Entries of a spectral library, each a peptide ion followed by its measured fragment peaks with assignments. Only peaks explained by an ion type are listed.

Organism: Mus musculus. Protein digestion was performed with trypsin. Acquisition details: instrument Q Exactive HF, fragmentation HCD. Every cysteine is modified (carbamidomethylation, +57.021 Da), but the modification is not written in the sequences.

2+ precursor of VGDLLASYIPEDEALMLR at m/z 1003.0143
[129.101] 5 a2
[136.075] 8 Imm-Y
[157.096] 2 b2
[175.118] 13 y1
[185.128] 2 LA internal
[199.180] 3 LL-CO internal
[201.123] 5 DL-CO internal
[227.174] 6 LL internal
[229.117] 4 DL internal
[272.123] 28 b3
[286.138] 14 GDL internal
[288.202] 3 y2
[298.211] 3 LLA internal
[340.186] 6 IPE internal
[357.214] 12 a4
[385.205] 11 b4
[399.223] 8 GDLL internal
[419.240] 2 y3
[435.223] 2 LASY internal
[470.298] 3 a5
[498.291] 6 b5
[541.329] 3 a6
[569.325] 2 b6
[603.364] 6 y5
[638.350] 3 b7-H2O
[732.405] 16 y6
[801.412] 5 b8-H2O
[819.416] 4 b8
[847.432] 6 y7
[1073.524] 100 y9
[1186.606] 32 y10
[1349.673] 22 y11
[1436.703] 38 y12
[1489.725] 3 y13-H2O
[1507.742] 36 y13
[1620.829] 8 y14
Estimated confidence: confident, 99%